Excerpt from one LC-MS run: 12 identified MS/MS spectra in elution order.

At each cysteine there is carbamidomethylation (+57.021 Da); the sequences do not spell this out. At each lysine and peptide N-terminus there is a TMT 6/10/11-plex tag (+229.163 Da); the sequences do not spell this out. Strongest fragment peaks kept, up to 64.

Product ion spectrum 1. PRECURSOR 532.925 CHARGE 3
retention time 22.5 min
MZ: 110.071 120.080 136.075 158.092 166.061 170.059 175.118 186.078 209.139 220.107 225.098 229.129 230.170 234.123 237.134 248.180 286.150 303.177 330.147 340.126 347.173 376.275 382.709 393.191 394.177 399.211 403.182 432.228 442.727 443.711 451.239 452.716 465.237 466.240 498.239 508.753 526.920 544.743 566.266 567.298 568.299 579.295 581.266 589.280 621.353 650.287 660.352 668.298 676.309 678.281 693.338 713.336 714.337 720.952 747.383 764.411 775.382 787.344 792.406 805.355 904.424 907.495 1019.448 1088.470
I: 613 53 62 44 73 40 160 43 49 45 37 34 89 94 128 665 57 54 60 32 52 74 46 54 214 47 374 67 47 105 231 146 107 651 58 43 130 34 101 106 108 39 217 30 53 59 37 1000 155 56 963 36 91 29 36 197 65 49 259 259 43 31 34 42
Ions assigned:
175.12: y1
303.18: y3
466.24: y4
581.27: y5
668.30: y6
805.36: y7
403.18: y7^2
904.42: y8
452.72: y8^2
1019.45: y9
693.34: b4
792.41: b5
465.24: b6^2
508.75: b7^2
566.27: b8^2
676.31: b10^2
158.09: y1-NH3
229.13: y2-NH3
286.15: y3-NH3
650.29: y6-H2O
787.34: y7-H2O
394.18: y7-H2O^2
443.71: y8-H2O^2
1088.47: y10-H2O
544.74: y10-H2O^2
775.38: b5-NH3
764.41: a5
526.92: parent-H2O^3
209.14: int VH-CO
225.10: int HS
237.13: int VH
340.13: int HSD
110.07: immonium H
120.08: immonium F
136.08: immonium Y
230.17: tag ion
Likeliest peptide: NFSDVHSDYGAR, 99%

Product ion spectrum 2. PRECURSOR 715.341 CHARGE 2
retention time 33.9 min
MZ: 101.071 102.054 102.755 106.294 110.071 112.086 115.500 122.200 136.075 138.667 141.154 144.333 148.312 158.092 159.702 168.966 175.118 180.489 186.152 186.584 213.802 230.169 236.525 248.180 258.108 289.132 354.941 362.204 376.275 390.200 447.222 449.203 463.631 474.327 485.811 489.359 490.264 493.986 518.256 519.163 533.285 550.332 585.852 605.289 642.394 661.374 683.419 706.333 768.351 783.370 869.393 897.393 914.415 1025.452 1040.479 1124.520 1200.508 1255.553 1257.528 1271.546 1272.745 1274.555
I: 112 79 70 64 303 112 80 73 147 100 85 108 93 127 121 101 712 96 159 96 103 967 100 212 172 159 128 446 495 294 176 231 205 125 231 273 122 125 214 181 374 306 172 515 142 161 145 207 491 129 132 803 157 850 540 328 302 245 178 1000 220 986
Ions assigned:
175.12: y1
533.29: y4
1040.48: y9
390.20: b1
447.22: b2
518.26: b3
605.29: b4
768.35: b5
897.39: b6
1025.45: b7
1124.52: b8
1255.55: b9
158.09: y1-NH3
289.13: y2-NH3
362.20: a1
490.26: a3
869.39: a6
706.33: parent-H2O^2
258.11: int EQ
101.07: immonium Q
102.05: immonium E
112.09: immonium R-NH3
136.08: immonium Y
230.17: tag ion
Likeliest peptide: CGASYEQVMR, 99%

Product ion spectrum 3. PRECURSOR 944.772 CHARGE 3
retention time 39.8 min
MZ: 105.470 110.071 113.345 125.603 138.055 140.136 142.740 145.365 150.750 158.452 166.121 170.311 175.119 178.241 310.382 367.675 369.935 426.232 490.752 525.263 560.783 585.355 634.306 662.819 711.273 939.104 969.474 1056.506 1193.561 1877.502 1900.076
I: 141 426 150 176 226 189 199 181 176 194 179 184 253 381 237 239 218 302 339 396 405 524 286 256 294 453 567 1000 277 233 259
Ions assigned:
175.12: y1
969.47: y9
1056.51: y10
1193.56: y11
585.36: b3
426.23: b5^2
490.75: b6^2
634.31: b9^2
662.82: b10^2
525.26: b7-H2O^2
560.78: b8-H2O^2
939.10: parent-NH3^3
110.07: immonium H
Likeliest peptide: QVQHEESAEGEADHSGYAGELGFR, 90%

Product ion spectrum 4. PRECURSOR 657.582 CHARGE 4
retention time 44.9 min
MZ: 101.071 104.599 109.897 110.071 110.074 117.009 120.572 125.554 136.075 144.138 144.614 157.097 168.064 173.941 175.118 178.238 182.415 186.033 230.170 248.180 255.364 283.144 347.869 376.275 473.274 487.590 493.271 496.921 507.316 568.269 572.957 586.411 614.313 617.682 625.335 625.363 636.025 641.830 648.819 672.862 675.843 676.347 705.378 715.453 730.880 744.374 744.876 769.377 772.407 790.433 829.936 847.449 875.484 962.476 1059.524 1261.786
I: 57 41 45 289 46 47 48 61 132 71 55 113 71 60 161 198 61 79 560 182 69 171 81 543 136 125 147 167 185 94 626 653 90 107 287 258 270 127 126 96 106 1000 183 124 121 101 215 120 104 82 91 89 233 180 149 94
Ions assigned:
376.28: y1
507.32: y2
769.38: y4
473.27: b4^2
676.35: b7^2
744.88: b8^2
496.92: b8^3
572.96: b10^3
705.38: y4-CH4SO
847.45: y6-CH4SO
962.48: y7-CH4SO
101.07: immonium Q
110.07: immonium H
136.08: immonium Y
230.17: tag ion
Likeliest peptide: NKEDQYDHLDAADM[+15.9949]MK, 85%

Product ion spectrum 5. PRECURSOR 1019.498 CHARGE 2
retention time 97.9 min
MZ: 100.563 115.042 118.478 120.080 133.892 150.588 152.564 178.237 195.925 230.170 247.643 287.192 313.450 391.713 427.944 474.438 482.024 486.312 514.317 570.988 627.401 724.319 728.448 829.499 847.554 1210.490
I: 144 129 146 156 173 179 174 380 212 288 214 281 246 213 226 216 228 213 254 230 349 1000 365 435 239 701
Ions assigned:
724.32: y6
287.19: b1
514.32: b3
627.40: b4
728.45: b5
829.50: b6
120.08: immonium F
230.17: tag ion
Likeliest peptide: GLNLTTPGESDGFCANR, 90%

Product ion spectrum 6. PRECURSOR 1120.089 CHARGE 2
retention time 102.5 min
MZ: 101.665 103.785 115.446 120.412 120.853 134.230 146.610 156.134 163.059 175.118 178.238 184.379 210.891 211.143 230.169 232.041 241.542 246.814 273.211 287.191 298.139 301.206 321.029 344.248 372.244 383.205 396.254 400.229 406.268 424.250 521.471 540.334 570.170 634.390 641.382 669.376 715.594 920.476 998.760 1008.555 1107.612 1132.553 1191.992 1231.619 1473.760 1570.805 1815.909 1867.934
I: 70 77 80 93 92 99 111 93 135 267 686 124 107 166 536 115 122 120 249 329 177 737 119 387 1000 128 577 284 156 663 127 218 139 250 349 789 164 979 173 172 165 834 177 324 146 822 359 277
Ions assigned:
175.12: y1
920.48: y10
1132.55: y12
1231.62: y13
1473.76: y15
1570.81: y16
1867.93: y19
301.21: b1
372.24: b2
540.33: b4
669.38: b5
1008.56: b8
1107.61: b9
273.21: a1
344.25: a2
641.38: a5
211.14: int PL
298.14: int PAE
230.17: tag ion
Likeliest peptide: AAPAEPLEVPDSTATGGLASR, 90%

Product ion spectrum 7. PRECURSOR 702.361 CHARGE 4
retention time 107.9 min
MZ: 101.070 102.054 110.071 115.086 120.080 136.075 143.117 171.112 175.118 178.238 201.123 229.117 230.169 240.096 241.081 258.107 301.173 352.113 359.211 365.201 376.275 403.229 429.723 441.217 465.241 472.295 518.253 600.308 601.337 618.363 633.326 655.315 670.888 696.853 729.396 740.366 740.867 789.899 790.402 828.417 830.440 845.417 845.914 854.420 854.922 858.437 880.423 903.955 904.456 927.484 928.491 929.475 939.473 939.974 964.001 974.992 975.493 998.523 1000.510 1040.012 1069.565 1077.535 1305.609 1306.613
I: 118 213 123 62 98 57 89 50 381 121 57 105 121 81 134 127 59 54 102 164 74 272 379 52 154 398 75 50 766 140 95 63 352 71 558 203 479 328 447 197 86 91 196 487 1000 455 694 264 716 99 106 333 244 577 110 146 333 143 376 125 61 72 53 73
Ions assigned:
175.12: y1
403.23: y3
518.25: y4
655.32: y5
880.42: y7
696.85: y11^2
740.37: y12^2
789.90: y13^2
854.42: y14^2
903.96: y15^2
939.47: y16^2
974.99: y17^2
359.21: b1
472.30: b2
601.34: b3
729.40: b4
858.44: b5
929.48: b6
1000.51: b7
964.00: b15^2
845.42: y14-H2O^2
845.91: y14-NH3^2
830.44: a5
143.12: int AV-CO
171.11: int AV
201.12: int VE-CO
229.12: int VE
240.10: int EQ-H2O
258.11: int EQ
101.07: immonium Q
102.05: immonium E
110.07: immonium H
230.17: tag ion
790.40: y13^2 iso1
975.49: y17^2 iso1
Likeliest peptide: EIEQEAAVEVSQLRDPQHDLDR, 99%

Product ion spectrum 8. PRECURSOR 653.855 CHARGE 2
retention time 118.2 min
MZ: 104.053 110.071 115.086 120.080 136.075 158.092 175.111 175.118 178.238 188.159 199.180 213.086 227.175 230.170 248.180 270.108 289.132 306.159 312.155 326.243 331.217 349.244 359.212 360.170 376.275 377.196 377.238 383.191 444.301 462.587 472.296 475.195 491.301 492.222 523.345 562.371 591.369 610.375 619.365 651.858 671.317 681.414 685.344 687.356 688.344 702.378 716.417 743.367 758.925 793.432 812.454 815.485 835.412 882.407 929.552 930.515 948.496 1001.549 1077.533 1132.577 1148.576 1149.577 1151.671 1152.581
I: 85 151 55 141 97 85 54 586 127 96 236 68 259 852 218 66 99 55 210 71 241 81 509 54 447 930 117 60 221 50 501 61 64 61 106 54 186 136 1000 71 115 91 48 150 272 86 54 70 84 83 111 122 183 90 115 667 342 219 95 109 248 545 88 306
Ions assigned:
175.12: y1
306.16: y2
377.20: y3
492.22: y4
688.34: y6
835.41: y7
948.50: y8
359.21: b1
472.30: b2
619.37: b3
716.42: b4
815.49: b5
930.52: b6
1001.55: b7
158.09: y1-NH3
289.13: y2-NH3
360.17: y3-NH3
475.20: y4-NH3
671.32: y6-NH3
331.22: a1
444.30: a2
591.37: a3
312.16: int PVD
383.19: int PVDA
104.05: immonium M
120.08: immonium F
230.17: tag ion
Likeliest peptide: ELFPVDAMR, 99%

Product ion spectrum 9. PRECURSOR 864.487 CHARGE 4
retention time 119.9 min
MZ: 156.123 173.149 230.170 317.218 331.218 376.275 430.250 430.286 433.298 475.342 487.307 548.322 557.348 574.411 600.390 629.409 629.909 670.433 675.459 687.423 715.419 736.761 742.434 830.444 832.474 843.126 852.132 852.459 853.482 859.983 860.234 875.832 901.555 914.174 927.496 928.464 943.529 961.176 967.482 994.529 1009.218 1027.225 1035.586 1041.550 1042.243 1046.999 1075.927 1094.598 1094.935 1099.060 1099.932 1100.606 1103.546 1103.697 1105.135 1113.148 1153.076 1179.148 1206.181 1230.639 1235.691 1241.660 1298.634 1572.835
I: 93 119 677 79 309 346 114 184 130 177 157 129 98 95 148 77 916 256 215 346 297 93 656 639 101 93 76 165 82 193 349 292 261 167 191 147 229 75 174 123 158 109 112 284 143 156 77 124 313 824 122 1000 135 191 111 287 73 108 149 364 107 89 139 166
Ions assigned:
376.28: y1
475.34: y2
574.41: y3
675.46: y4
901.56: y6
629.91: y7^2
687.42: y8^2
1113.15: y15^2
742.43: y15^3
1206.18: y17^2
875.83: y19^3
914.17: y20^3
1009.22: y23^3
1042.24: y24^3
331.22: b1
430.29: b2
487.31: b3
600.39: b4
715.42: b5
830.44: b6
943.53: b7
1230.64: b10
1041.55: b17^2
1099.06: b18^2
852.13: b19^3
927.50: b21^3
961.18: b22^3
1027.23: b24^3
859.98: parent-H2O^4
860.23: parent-NH3^4
230.17: tag ion
852.46: b19^3 iso1
Likeliest peptide: TVGIDDLTGEPLIQREDDKPETVVK, 99%

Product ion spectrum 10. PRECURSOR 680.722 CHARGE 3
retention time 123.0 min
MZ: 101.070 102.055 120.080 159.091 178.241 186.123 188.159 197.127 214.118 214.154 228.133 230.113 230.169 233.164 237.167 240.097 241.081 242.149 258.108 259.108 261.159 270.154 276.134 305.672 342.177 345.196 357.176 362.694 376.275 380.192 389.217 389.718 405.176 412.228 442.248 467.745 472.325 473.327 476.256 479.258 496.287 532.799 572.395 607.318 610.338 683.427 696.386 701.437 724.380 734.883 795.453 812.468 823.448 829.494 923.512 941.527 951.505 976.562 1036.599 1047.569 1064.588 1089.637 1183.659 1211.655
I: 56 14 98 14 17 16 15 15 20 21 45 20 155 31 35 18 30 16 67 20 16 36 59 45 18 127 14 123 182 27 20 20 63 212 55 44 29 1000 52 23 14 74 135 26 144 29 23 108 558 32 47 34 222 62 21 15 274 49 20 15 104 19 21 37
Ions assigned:
376.28: y1
473.33: y2
237.17: y2^2
572.40: y3
701.44: y4
829.49: y5
976.56: y6
1089.64: y7
345.20: b1
442.25: b2
610.34: b4
724.38: b5
823.45: b6
951.51: b7
1064.59: b8
1211.66: b9
683.43: y4-H2O
812.47: y5-NH3
1047.57: b8-NH3
696.39: a5
795.45: a6
923.51: a7
1036.60: a8
1183.66: a9
186.12: int NV-CO
197.13: int VP
214.12: int NV
214.15: int QL-CO
228.13: int VQ
230.11: int QE-CO
233.16: int LF-CO
240.10: int QE-H2O
242.15: int QL
258.11: int QE
261.16: int LF
276.13: int FQ
342.18: int NVQ
357.18: int QEV
380.19: int PPAN
389.22: int QLF
405.18: int FQE
479.26: int PPANV
607.32: int PPANVQ
101.07: immonium Q
102.06: immonium E
120.08: immonium F
230.17: tag ion
Likeliest peptide: DPPANVQLFQEVPK, 99%

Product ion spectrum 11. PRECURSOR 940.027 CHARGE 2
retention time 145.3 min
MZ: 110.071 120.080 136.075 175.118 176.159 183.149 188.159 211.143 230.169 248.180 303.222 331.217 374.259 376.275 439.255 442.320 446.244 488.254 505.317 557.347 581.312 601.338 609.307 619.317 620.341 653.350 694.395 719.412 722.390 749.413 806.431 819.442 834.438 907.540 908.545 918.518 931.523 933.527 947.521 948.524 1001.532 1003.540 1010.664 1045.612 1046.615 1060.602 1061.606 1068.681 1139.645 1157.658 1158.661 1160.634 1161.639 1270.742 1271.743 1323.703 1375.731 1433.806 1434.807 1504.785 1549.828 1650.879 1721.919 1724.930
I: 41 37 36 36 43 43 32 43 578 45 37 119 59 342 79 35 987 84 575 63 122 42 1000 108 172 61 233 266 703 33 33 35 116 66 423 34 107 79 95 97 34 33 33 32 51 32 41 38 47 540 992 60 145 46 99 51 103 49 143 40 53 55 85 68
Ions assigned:
376.28: y1
505.32: y2
620.34: y3
719.41: y4
834.44: y5
947.52: y6
1060.60: y7
1157.66: y8
1270.74: y9
1433.81: y10
331.22: b1
446.24: b2
609.31: b3
722.39: b4
819.44: b5
1045.61: b7
1160.63: b8
1139.65: y8-H2O
303.22: a1
581.31: a3
694.40: a4
183.15: int IP-CO
211.14: int IP
439.26: int PLLD
653.35: int PLLDVD
136.08: immonium Y
230.17: tag ion
948.52: y6 iso1
1061.61: y7 iso1
Likeliest peptide: TDYIPLLDVDEK, 99%

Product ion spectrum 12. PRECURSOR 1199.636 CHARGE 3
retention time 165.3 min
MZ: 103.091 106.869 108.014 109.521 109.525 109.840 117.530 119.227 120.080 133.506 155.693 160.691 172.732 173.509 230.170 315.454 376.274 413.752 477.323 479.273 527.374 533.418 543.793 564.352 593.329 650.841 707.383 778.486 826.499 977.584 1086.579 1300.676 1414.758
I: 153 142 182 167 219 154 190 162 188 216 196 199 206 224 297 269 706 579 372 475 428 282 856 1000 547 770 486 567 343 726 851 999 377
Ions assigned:
376.27: y1
477.32: y2
564.35: y3
778.49: y5
977.58: y7
650.84: y9^2
527.37: b3
826.50: b6
1086.58: b8
1300.68: b10
230.17: tag ion
Likeliest peptide: LAINQGMEVDLVTGLAIEEACYAQTISTK, 90%

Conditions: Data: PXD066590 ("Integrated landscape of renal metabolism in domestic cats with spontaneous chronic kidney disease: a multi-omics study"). Sample from Felis catus. The peptides result from digestion with trypsin. For these measurements the instrument was Orbitrap Fusion Lumos.